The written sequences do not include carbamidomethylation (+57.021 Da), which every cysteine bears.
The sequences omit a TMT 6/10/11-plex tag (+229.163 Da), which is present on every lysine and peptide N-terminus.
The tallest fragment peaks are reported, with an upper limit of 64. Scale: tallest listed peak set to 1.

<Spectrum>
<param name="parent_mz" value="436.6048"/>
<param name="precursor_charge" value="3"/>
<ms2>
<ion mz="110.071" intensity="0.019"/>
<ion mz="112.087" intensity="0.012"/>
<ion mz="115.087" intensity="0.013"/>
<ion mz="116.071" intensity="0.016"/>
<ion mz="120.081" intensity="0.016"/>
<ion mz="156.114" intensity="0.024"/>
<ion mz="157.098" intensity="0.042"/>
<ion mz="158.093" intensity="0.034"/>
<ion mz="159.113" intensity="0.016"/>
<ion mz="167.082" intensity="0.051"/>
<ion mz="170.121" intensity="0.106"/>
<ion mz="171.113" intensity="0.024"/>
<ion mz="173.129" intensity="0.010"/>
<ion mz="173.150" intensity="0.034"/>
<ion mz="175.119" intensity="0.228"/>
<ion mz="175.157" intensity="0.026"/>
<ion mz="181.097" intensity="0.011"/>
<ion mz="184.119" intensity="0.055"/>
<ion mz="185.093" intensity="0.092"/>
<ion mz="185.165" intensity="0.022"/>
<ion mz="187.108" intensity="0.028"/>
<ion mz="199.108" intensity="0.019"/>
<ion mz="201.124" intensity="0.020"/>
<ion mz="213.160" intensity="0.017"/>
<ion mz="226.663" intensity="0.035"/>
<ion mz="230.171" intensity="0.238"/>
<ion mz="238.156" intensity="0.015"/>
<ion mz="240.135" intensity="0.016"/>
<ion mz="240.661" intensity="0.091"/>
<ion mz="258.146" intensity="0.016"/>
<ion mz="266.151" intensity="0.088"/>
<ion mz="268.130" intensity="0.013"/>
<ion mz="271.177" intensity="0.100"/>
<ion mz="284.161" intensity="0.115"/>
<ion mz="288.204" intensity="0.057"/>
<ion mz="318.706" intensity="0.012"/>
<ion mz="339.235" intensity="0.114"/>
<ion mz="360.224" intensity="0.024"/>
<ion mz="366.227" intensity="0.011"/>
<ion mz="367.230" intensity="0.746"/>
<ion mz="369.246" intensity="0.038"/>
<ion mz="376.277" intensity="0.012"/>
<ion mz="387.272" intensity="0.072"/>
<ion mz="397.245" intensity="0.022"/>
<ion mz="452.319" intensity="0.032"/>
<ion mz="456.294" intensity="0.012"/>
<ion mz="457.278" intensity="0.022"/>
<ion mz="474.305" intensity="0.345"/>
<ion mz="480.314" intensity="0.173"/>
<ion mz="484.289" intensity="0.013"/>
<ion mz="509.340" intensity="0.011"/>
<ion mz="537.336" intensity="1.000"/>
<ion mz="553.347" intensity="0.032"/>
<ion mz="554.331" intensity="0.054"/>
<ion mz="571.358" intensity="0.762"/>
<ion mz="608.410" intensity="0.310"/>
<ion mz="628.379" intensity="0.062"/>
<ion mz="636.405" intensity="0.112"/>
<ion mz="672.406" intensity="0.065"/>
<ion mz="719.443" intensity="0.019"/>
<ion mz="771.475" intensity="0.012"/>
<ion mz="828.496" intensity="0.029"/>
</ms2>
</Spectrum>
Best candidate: DLLTLM(ox)K
Conf.: 0.25
Alternatives: none
Observed mass: 1306.793 Da
Fragment annotation:
tag ion: 230.171
y3^2+: 318.706
y4-H2O^2+: 360.224
y1: 376.277
b3-H2O: 553.347
b3: 571.358
y3: 636.405
b4: 672.406
y4-H2O: 719.443

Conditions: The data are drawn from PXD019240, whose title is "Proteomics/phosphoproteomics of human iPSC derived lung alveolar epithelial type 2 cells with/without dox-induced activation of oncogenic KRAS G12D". The sample derives from Homo sapiens. Recorded for this sample: strain: iPSC line with NKX2-1 GFP and SFTPC tdTomato reporters; material: iPSC-derived alveolar epithelial type 2 cells; genotype: doxycycline-inducible KRAS G12D in AAVS1; extract: whole proteome; tmt mix: doxycycline vs vehicle. Protein cleavage by trypsin. MS/MS acquired on Q Exactive HF-X. Where isotope peaks gave a fragment's charge, it was converted to its singly charged m/z.